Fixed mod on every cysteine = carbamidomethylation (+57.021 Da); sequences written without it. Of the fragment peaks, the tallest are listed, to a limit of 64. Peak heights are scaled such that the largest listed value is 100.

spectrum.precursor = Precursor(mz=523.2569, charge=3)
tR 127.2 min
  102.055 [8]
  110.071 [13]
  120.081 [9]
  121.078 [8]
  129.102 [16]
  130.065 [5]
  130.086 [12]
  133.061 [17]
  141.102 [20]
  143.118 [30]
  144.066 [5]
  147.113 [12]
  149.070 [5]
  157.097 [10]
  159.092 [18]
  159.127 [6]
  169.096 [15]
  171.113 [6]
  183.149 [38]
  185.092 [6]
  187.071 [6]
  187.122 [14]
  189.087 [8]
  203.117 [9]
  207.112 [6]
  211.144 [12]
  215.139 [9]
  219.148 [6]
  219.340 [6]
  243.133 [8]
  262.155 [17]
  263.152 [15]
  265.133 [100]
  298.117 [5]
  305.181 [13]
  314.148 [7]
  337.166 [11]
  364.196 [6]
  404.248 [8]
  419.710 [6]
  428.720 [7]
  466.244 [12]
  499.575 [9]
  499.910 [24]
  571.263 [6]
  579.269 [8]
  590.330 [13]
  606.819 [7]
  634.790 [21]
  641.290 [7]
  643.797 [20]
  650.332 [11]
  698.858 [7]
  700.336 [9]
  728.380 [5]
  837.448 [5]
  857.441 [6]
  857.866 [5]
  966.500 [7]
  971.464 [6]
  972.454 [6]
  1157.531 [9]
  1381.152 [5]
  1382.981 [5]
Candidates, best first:
* APIEWDEHWVGTK (99%)
Modifications: none | Calculated mass: 1566.7467 Da | Precursor mass error: +1.4 ppm | Explained intensity: 34% | Bond coverage: 11 of 12 | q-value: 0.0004 | Source protein: Isopropylmalate dehydrogenase-like domain-containing protein (LOC112286491, A9TBJ2) | Residues: 75-87 | Protein's organism: Physcomitrium patens | Precursor neutral mass: 1566.749 Da | Order not fixed by the main ion series: G11-T12
What each peak is:
immonium E 102.055
immonium H 110.071
y1-H2O 129.102
y1-NH3 130.086
a2 141.102
y1 147.113
immonium W 159.092
b2 169.096
y3 305.181
y6²⁺ 364.196
y4 404.248
y7-H2O²⁺ 419.710
y7²⁺ 428.720
y12³⁺ 499.575
y9²⁺ 579.269
y5 590.330
y10-H2O²⁺ 634.790
PIEWD internal 641.290
y10²⁺ 643.797
y11²⁺ 700.336
y8 971.464
y9 1157.531

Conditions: The biological source of the sample is Physcomitrium patens. Sample conditions: material: protonema; treatment: low light; mixed genotypes: wild type background (plastid roGFP2 sensor line) and gr1 knockout. The protease used was trypsin. Tandem mass spectra were obtained on Q Exactive by means of HCD fragmentation.